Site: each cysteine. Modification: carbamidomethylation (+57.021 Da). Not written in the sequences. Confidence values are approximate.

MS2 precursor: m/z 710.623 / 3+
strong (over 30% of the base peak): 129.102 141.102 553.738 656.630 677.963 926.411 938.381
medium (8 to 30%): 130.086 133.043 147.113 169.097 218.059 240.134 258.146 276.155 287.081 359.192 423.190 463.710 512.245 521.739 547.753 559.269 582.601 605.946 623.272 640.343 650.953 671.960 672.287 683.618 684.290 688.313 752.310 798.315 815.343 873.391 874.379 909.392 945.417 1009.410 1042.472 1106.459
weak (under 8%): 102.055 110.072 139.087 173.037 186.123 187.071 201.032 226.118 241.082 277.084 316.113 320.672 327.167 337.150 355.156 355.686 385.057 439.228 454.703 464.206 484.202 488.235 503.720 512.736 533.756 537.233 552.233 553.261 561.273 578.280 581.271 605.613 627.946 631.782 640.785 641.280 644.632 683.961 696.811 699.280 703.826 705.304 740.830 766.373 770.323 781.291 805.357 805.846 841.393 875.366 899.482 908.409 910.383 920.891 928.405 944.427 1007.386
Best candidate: CGS(ph)PREEKPAGEEAEM(ox)EK 0.99
Chemical formula: C81H133N24O37PS2; Protein match: CapZ-interacting protein (RCSD1, Q6JBY9); Order not fixed by the main ion series: C1-G2, P4-K8, G11-E12
Peak labels:
mz,ion
147.11,y1 +K
276.16,y2 +E
423.19,y3 +M(ox)
552.23,y4 +E
623.27,y5 +A
752.31,y6 +E
938.38,y8 +GE
1009.41,y9 +A
1106.46,y10 +P
553.74,y10^2+
873.39,y15^2+
582.60,y15^3+
218.06,b2 +CG
385.06,b3 +S(ph)
129.10,y1-H2O
130.09,y1-NH3
258.15,y2-H2O
359.19,y3-CH4SO
488.24,y4-CH4SO
559.27,y5-CH4SO
688.31,y6-CH4SO
874.38,y8-CH4SO
945.42,y9-CH4SO
1042.47,y10-CH4SO
521.74,y10-CH4SO^2+
287.08,b3-H3PO4
798.32,b7-H3PO4
926.41,b8-H3PO4
463.71,b8-H3PO4^2+
512.25,b9-H3PO4^2+
547.75,b10-H3PO4^2+
640.79,b12-H3PO4^2+
705.30,b13-H3PO4^2+
740.83,b14-H3PO4^2+
781.29,b14-NH3^2+
805.36,b15-H3PO4^2+
133.04,a1
677.96,prec-H3PO4^3+
141.10,internal PA-CO
169.10,internal PA
187.07,internal GE
226.12,internal PAG
277.08,internal EM(ox)
316.11,internal GEE
484.20,internal PAGEE
640.34,internal PREEK
102.06,immonium E

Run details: Species: Homo sapiens. Recorded for this sample: health: multiple myeloma; strain: AMO-1; extract: phosphopeptide enrichment (Fe3+-IMAC). Enzyme: trypsin. How were the spectra acquired? On Q Exactive Plus, using HCD.